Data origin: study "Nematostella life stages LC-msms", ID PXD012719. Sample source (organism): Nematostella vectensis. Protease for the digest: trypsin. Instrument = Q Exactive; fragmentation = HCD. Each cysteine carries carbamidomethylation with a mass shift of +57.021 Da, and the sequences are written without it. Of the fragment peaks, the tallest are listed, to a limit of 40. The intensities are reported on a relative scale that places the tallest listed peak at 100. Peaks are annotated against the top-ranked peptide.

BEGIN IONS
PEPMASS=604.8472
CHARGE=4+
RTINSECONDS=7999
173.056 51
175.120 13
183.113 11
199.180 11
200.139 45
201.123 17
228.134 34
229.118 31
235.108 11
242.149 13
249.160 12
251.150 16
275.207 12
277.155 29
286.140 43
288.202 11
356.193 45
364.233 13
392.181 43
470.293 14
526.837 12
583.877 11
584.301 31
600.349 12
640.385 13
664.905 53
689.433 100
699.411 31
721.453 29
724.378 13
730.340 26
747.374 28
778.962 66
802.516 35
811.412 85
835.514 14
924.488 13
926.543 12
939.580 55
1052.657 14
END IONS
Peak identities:
- y2, 275.21
- y6, 689.43
- y7, 802.52
- y8, 939.58
- y8^2+, 470.29
- y9, 1052.66
- y9^2+, 526.84
- y11^2+, 664.91
- y12^2+, 721.45
- y13^2+, 778.96
- y14^2+, 835.51
- b2, 228.13
- b3, 356.19
- b5, 584.30
- b6, 747.37
- b6-NH3, 730.34
- a2, 200.14
- parent-H2O^4+, 600.35
- internal LD-CO, 201.12
- internal LD, 229.12
- internal LQ, 242.15
- internal YL-CO, 249.16
- internal IH, 251.15
- internal YL, 277.16
- internal LIH, 364.23
- internal LDY, 392.18
Best match: NLQLDYLDLYLIHIPVAFKK
Certainty: secure
Next best: nothing close
PTMs: none
Calculated mass: 2415.3566 Da
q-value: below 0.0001
Protein: NADP-dependent oxidoreductase domain-containing protein (NEMVEDRAFT_v1g190239, A7SIT3)
Observed mass: 2415.360 Da